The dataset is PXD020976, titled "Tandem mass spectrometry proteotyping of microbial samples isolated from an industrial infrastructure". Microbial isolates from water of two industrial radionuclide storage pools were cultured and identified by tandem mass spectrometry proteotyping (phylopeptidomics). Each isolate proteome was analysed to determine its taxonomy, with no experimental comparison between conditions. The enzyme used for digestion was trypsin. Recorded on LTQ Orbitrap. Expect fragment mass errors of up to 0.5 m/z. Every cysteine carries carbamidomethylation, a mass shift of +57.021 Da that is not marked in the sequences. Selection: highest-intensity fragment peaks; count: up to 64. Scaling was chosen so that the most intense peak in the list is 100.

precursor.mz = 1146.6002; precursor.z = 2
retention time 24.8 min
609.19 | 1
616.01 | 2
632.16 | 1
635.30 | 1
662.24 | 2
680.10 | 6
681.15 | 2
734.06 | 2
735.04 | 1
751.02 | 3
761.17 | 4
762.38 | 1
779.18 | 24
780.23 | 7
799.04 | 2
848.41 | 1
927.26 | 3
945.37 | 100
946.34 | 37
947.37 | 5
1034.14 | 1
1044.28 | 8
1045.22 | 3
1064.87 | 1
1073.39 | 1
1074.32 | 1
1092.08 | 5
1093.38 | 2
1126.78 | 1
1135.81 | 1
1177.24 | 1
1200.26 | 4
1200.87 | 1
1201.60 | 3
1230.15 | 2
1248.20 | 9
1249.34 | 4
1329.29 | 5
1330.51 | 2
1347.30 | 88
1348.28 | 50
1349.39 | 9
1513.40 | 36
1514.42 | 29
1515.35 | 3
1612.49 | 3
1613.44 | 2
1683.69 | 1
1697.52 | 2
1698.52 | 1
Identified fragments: 945.37 = y9+, 1044.28 = y10+ +V, 1200.26 = y12+ +GV, 1513.40 = y15+ +PSE, 1612.49 = y16+ +V, 680.10 = b7+, 779.18 = b8+ +V, 1092.08 = b11+ +PSE, 1248.20 = b13+ +GV, 1347.30 = b14+ +V, 1697.52 = b18+, 734.06 = y7-NH3+, 927.26 = y9-H2O+, 761.17 = b8-H2O+, 681.15 = b7+ isotope, 735.04 = y7-NH3+ isotope, 780.23 = b8+ isotope, 946.34 = y9+ isotope, 1045.22 = y10+ isotope, 1249.34 = b13+ isotope, 1348.28 = b14+ isotope, 1514.42 = y15+ isotope, 1613.44 = y16+ isotope, 1698.52 = b18+ isotope
Call: VAFAGYAVPSEGVVPPGVDYAVK
Probability correct: 90%
Other candidates: none found
Mods: none; Molecular formula: C108H162N24O31; Precursor mass error: +0.9 ppm; Bonds covered: 6 of 22; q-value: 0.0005